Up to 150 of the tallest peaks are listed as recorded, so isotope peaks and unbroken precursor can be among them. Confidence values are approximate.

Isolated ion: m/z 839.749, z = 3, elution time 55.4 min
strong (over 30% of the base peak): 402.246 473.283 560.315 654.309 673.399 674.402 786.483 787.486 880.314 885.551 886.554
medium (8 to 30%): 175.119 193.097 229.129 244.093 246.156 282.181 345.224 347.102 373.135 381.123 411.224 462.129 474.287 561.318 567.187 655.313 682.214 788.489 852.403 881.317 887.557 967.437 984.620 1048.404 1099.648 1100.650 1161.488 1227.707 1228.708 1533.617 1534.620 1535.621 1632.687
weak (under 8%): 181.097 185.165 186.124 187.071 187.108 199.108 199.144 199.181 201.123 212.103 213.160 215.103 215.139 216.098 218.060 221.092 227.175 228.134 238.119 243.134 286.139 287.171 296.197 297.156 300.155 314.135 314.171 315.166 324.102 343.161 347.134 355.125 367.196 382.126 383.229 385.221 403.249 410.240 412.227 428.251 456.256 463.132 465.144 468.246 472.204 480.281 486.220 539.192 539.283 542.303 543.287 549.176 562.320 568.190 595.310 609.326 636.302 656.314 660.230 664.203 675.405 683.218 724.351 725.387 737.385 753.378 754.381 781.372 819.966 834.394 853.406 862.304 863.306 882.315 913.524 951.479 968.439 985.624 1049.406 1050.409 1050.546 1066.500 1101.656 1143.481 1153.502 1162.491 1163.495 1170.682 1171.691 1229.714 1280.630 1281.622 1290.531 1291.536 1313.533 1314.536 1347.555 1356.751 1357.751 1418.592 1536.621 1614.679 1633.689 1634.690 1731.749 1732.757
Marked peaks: 175.12 is y1 +R, 246.16 is y2 +A, 345.22 is y3 +V, 402.25 is y4 +G, 473.28 is y5 +A, 560.32 is y6 +S, 673.40 is y7 +I, 786.48 is y8 +L, 885.55 is y9 +V, 984.62 is y10 +V, 1099.65 is y11 +D, 1170.68 is y12 +A, 1227.71 is y13 +G, 1356.75 is y14 +E, 221.09 is b2 +GY, 381.12 is b3 +C[Carbamidomethyl], 567.19 is b5 +GE, 682.21 is b6 +D, 880.31 is b8 +PT, 1048.40 is b10 +PA, 1161.49 is b11 +L, 1290.53 is b12 +E, 1347.56 is b13 +G, 1418.59 is b14 +A, 1533.62 is b15 +D, 1632.69 is b16 +V, 1731.75 is b17 +V, 229.13 is y2-17, 385.22 is y4-17, 456.26 is y5-17, 542.30 is y6-18, 543.29 is y6-17, 549.18 is b5-18, 664.20 is b6-18, 862.30 is b8-18, 1143.48 is b11-18, 1614.68 is b16-18, 193.10 is a2, 539.19 is a5, 181.10 is internal PT-18, 185.17 is internal VL-28, 187.07 is internal GE, 187.11 is internal DV-28, 199.11 is internal PT, 199.14 is internal VV, 199.18 is internal LI-28, 201.12 is internal IS, 213.16 is internal VL, 215.10 is internal DV, 215.14 is internal LE-28, 216.10 is internal SAG, 218.06 is internal C[Carbamidomethyl]G, 227.18 is internal LI, 228.13 is internal AGV, 243.13 is internal LE, 244.09 is internal GAD, 282.18 is internal PAL, 286.14 is internal ADV, 300.16 is internal LEG, 314.14 is internal DPT, 314.17 is internal ALE, 315.17 is internal SAGV, 324.10 is internal YC[Carbamidomethyl], 343.16 is internal GADV, 347.10 is internal C[Carbamidomethyl]GE, 367.20 is internal PTPA, 373.14 is internal EGAD, 383.23 is internal TPAL, 411.22 is internal PALE, 462.13 is internal C[Carbamidomethyl]GED, 468.25 is internal PALEG, 480.28 is internal PTPAL, 539.28 is internal PALEGA, 609.33 is internal PTPALE, 382.13 is b3 iso1, 403.25 is y4 iso1, 412.23 is internal PALE iso1, 463.13 is internal C[Carbamidomethyl]GED iso1, 474.29 is y5 iso1, 561.32 is y6 iso1, 562.32 is y6 iso2, 568.19 is b5 iso1, 674.40 is y7 iso1, 675.41 is y7 iso2, 683.22 is b6 iso1, 787.49 is y8 iso1, 788.49 is y8 iso2, 863.31 is b8-18 iso1, 881.32 is b8 iso1, 882.32 is b8 iso2, 886.55 is y9 iso1, 887.56 is y9 iso2, 985.62 is y10 iso1, 1049.41 is b10 iso1, 1050.41 is b10 iso2, 1100.65 is y11 iso1, 1101.66 is y11 iso2, 1162.49 is b11 iso1, 1163.50 is b11 iso2, 1171.69 is y12 iso1, 1228.71 is y13 iso1, 1229.71 is y13 iso2, 1291.54 is b12 iso1, 1357.75 is y14 iso1, 1534.62 is b15 iso1, 1535.62 is b15 iso2, 1536.62 is b15 iso3, 1633.69 is b16 iso1, 1634.69 is b16 iso2, 1732.76 is b17 iso1
Sequence: GYC[Carbamidomethyl]GEDPTPALEGADVVLISAGVAR
Certainty: 99%
Monoisotopic mass: 2516.2217 Da; Matched intensity: 87%; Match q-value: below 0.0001; Protein: Malate dehydrogenase (mdh, B6EL39); Measured neutral mass: 2516.225 Da

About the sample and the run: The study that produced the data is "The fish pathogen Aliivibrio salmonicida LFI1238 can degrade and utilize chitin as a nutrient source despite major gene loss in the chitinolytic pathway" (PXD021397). The origin of the sample is Aliivibrio salmonicida LFI1238. The sample: strain: LFI1238; medium: minimal medium with 1% beta-chitin as sole carbon source; time: mid-exponential phase. Digested with trypsin. Recorded with HCD fragmentation (instrument: Q Exactive).